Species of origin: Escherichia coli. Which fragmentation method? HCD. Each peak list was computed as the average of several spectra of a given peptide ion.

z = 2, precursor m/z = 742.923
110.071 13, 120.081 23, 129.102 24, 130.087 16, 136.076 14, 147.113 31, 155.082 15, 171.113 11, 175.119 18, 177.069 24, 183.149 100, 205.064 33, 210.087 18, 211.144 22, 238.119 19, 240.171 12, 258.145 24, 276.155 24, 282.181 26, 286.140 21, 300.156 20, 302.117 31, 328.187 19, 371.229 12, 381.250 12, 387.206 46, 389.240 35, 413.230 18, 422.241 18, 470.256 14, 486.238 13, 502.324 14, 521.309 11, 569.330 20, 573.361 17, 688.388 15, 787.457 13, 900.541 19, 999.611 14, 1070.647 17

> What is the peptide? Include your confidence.
M(+15.99)GPIAVLVDAIIEK (confidence 99%)

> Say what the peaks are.
y1-H2O+ 129.102
y1-NH3+ 130.087
y1+ 147.113
int(GP) 155.082
int(AV) 171.113
a2+ 177.069
int(PI-CO) 183.149
b2+ 205.064
int(PI) 211.144
b3-CH4SO+ 238.119
y2-H2O+ 258.145
y2+ 276.155
int(PIA) 282.181
int(VDA) 286.140
int(DAI) 300.156
b3+ 302.117
int(LVD) 328.187
y3-H2O+ 371.229
int(PIAV) 381.250
y3+ 389.240
b5-CH4SO+ 422.241
b5+ 486.238
y4+ 502.324
b6-CH4SO+ 521.309
y5+ 573.361
y6+ 688.388
y7+ 787.457
y8+ 900.541
y9+ 999.611
y10+ 1070.647